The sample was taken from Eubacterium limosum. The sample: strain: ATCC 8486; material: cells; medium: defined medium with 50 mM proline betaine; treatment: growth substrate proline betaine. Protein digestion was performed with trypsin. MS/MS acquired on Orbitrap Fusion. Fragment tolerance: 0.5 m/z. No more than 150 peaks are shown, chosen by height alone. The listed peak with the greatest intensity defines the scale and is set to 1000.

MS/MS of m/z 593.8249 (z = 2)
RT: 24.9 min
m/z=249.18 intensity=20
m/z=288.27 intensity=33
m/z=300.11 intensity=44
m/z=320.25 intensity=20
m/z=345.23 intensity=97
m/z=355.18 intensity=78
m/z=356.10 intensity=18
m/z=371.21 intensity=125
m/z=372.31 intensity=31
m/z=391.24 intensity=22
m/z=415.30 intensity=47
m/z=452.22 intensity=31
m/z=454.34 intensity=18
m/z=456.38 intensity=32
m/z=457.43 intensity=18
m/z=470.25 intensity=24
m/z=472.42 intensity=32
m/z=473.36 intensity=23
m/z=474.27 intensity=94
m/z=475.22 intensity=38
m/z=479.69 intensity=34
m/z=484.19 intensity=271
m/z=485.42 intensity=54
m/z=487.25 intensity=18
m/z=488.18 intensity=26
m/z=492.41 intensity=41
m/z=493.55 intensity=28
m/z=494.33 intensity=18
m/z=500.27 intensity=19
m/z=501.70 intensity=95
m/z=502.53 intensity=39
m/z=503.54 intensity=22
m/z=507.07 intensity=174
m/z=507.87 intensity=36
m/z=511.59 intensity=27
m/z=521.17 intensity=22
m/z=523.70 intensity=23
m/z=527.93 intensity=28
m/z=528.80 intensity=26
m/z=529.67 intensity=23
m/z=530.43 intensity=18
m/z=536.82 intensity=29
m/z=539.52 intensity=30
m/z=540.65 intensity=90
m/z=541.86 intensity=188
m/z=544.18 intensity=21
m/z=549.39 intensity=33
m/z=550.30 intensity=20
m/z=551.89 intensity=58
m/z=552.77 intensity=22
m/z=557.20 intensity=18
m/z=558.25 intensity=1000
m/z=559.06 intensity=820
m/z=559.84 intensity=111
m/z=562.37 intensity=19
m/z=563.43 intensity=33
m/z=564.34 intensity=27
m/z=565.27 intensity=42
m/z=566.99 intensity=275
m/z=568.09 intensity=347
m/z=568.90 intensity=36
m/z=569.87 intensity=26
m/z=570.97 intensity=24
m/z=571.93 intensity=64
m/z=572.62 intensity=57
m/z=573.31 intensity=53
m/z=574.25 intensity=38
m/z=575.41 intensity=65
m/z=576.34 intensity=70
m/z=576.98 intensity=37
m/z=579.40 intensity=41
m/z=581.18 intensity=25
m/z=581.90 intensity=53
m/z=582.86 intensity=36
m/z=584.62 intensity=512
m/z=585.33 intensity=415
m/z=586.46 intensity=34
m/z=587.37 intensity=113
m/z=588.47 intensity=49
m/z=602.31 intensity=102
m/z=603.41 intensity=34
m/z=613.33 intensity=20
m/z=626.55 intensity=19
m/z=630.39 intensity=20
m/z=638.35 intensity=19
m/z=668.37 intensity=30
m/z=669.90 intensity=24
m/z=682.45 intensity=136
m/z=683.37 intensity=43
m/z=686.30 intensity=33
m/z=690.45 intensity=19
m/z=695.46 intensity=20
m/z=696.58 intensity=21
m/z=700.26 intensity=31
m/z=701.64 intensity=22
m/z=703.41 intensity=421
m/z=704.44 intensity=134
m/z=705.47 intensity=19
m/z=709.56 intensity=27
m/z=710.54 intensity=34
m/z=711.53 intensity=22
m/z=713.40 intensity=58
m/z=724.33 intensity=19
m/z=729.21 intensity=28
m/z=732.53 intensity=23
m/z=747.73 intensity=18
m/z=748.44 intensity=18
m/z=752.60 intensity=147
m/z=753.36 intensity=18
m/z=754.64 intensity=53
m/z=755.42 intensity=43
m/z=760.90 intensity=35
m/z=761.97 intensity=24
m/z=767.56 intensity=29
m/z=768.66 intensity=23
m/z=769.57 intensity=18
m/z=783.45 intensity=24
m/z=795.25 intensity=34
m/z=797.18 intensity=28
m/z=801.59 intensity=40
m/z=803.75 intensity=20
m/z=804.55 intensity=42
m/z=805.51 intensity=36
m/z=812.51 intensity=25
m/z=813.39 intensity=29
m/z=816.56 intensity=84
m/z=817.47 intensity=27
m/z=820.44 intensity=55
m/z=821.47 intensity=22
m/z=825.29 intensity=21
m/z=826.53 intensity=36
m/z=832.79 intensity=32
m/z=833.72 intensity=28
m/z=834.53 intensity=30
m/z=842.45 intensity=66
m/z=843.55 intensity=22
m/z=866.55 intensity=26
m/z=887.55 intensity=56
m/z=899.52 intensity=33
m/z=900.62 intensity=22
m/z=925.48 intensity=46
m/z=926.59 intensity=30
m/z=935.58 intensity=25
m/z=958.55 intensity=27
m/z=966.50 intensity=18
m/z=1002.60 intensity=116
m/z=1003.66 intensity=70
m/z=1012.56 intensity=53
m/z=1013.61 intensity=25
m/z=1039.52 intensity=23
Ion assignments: y2 (288.27), y3 (345.23), y4 (474.27), y5 (602.31), y6 (703.41), y7 (816.56), y8 (887.55), y9 (1002.60), y9 2+ (501.70), y10 2+ (558.25), b3 (300.11), b4 (371.21), b5 (484.19), b7 (713.40), b8 (842.45), b9 (899.52), b10 (1012.56), p-H2O 2+ (584.62), b4 isotope (372.31), y4 isotope (475.22), y5 isotope (603.41), y6 isotope (704.44), y7 isotope (817.47), b8 isotope (843.55), b9 isotope (900.62), y9 isotope (1003.66), b10 isotope (1013.61)
Best match: AIDAITQEGLR
Conf.: very strong
PTMs: none | Calculated monoisotopic mass: 1185.6354 Da | Mass error: -0.1 ppm | Intensity explained: 37% | Bonds covered: 10 of 10 | From protein: Cobalamin-dependent protein (B2M23_18955, A0AAC9QXM3) | Organism: Eubacterium limosum